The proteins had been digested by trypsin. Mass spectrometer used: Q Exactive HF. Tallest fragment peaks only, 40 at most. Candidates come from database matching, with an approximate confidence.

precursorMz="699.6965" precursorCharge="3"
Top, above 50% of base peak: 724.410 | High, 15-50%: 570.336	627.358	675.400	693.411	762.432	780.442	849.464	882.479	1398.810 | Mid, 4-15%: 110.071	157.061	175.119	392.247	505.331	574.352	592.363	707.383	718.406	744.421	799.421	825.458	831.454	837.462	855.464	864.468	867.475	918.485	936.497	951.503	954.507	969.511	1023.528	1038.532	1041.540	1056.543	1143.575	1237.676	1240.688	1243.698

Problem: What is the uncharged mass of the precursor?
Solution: In daltons, 2096.068, from (m/z − 1.00728) × 3.

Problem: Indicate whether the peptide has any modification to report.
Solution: Yes, a TMTpro tag on the N-terminus.

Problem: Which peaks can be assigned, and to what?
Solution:
175.12 y1 +R
570.34 y6
627.36 y7 +G
724.41 y8 +P
825.46 y9 +T
882.48 y10 +G
969.51 y11 +S
1056.54 y12 +S
1143.58 y13 +S
392.25 b1 +[+304.2071]-S
505.33 b2 +L
592.36 b3 +S
693.41 b4 +T
780.44 b5 +S
867.48 b6 +S
954.51 b7 +S
1041.54 b8 +S
707.38 y8-17
864.47 y10-18
951.50 y11-18
1038.53 y12-18
574.35 b3-18
675.40 b4-18
762.43 b5-18
849.46 b6-18
936.50 b7-18
1023.53 b8-18

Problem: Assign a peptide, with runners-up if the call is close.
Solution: [+304.2071]-SLSTSSSSSSGTPGPGGLAR
Certainty: 0.99
Alternatives: nothing close